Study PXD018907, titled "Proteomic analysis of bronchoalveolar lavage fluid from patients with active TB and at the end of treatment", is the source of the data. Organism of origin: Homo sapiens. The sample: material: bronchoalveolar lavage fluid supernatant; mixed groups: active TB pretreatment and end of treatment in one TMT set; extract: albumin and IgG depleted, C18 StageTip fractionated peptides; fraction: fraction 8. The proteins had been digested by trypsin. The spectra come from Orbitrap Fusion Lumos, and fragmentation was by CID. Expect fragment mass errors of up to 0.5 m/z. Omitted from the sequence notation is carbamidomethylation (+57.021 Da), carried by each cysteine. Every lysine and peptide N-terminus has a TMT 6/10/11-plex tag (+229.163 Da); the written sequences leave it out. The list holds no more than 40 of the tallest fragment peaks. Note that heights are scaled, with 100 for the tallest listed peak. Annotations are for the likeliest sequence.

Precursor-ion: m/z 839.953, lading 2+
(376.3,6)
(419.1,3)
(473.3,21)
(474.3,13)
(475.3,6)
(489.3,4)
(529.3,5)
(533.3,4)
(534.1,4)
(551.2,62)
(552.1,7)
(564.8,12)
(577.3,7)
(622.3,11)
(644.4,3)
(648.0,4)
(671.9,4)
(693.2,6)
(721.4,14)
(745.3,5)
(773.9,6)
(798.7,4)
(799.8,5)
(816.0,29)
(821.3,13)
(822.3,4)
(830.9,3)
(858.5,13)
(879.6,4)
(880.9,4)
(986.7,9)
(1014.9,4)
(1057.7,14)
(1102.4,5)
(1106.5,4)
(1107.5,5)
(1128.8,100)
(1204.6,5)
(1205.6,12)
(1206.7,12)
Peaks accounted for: 551.2 y5 | 622.3 y6 +A | 693.2 y7 +A | 821.3 y8 +Q | 1102.4 y11 +PAI | 577.3 b3 +ISF | 745.3 b5 +PA | 858.5 b6 +I | 986.7 b7 +Q | 1057.7 b8 +A | 1128.8 b9 +A | 533.3 y5-H2O | 534.1 y5-NH3 | 830.9 parent-H2O^2 | 552.1 y5 13C | 822.3 y8 13C
Candidate: ISFPAIQAAPSFSN
Conf.: 90%
Alternative assignments: -
Modified residues: only the fixed ones
Formula: C75[13C]4H120N17[15N]O22
Intensity explained: 59%
Bond coverage: 6 of 13
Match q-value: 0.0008
Protein match: Tryptophan--tRNA ligase, cytoplasmic (WARS1, P23381)
Protein's organism: Homo sapiens
Peptide ends: one end was not made by the enzyme
Stretches of unproven order: I1-F3, P4-A5, P10-N14